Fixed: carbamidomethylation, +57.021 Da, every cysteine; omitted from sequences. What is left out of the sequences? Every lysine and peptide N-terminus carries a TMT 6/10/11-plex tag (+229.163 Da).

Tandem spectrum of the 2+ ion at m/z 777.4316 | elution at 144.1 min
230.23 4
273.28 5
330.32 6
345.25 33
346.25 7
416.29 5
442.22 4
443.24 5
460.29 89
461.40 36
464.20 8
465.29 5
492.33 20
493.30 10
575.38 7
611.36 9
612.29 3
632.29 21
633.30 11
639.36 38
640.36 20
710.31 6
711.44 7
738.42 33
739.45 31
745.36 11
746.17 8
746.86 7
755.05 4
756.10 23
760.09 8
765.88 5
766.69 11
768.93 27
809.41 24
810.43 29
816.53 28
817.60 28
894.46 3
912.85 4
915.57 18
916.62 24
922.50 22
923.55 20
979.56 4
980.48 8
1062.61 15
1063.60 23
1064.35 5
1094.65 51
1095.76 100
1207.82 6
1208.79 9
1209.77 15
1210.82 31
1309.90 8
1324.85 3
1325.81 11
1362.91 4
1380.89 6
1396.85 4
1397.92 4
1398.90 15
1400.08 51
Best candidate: DFFVALGDITAR - firm, 99%
PTMs: only the fixed ones | Elemental formula: C69[13C]4H113N16[15N]O20 | Mass error: +2.2 ppm | Share of listed intensity explained: 49% | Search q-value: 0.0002 | From protein: 26S proteasome non-ATPase regulatory subunit 6 (PAPYR_412, A0ABQ8UVM7) | Neutral mass: 1552.849 Da | Order not shown by the fragments: T10-R12
Annotation:
ion	m/z
y(4)	460.29
b(8)	1094.65
b(3)	639.36
y(4) isotope	461.40
b(4)	738.42
b(1)	345.25
y(8)	816.53
b(5)	809.41
b(6)	922.50
y(6)	632.29
b(2)	492.33
b(3) isotope	640.36
y(9)	915.57
y(10)	1062.61
y(11)	1209.77
y(6) isotope	633.30
y(7)	745.36
a(3)	611.36
a(2)	464.20
y(5)	575.38
y(3)-NH3	330.32
a(4)	710.31
b(9)	1207.82
y(4)-NH3	443.24
y(4)-H2O	442.22
b(7)	979.56
a(6)	894.46

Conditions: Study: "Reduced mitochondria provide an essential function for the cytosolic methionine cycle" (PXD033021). The biological material was derived from Paratrimastix pyriformis. Sample details: material: cells; tmt channels: differential centrifugation subcellular fractions (LOPIT). Peptides were generated by digestion with trypsin. Instrument: Orbitrap Fusion, CID. Fragment m/z values are accurate only to about 0.5.